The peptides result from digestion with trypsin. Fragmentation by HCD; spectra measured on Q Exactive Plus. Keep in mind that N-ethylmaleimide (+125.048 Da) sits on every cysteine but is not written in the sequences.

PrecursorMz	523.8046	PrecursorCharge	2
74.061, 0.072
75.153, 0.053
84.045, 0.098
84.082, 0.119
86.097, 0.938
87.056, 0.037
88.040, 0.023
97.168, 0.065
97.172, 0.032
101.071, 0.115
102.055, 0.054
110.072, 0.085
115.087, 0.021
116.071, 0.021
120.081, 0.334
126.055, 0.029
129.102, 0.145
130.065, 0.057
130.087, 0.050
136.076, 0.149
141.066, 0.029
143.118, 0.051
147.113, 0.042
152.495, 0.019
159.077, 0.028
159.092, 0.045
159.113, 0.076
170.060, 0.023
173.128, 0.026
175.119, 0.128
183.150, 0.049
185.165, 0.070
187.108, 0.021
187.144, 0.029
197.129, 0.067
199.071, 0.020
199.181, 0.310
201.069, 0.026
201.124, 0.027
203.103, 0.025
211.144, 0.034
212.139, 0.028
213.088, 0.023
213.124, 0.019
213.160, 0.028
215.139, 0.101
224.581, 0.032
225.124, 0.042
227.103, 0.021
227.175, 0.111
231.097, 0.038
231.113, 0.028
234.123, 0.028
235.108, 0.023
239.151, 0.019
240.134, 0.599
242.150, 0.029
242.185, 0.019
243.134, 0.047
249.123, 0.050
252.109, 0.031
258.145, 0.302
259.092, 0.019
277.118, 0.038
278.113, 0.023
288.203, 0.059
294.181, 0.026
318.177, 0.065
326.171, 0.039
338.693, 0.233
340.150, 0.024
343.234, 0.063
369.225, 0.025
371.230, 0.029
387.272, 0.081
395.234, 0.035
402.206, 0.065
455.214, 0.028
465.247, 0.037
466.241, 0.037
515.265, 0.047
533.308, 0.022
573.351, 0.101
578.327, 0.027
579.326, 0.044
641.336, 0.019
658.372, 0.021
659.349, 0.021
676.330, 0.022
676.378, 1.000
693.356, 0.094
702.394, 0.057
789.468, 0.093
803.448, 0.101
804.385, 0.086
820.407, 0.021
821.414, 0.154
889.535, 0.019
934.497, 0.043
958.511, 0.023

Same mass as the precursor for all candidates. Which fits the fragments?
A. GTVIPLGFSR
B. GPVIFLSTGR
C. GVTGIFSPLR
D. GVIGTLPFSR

A = GTVIPLGFSR. Looking at matched b and y ions, we get 10 for A, 2 for B, 5 for C and 1 for D.

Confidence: confident
Labelled peaks: immonium T (74.06), immonium L/I (86.10), immonium F (120.08), b2-H2O (141.07), b2 (159.08), internal-TV-CO (173.13), y1 (175.12), internal-IP-CO (183.15), internal-VI-CO (185.17), internal-TV (201.12), internal-IP (211.14), internal-VI (213.16), internal-FS (235.11), b3-H2O (240.13), b3 (258.15), y6++ (338.69), a4 (343.23), b4 (371.23), y7++ (395.23), y4 (466.24), y5 (579.33), y6-H2O (658.37), y6-NH3 (659.35), y6 (676.38), y7 (789.47)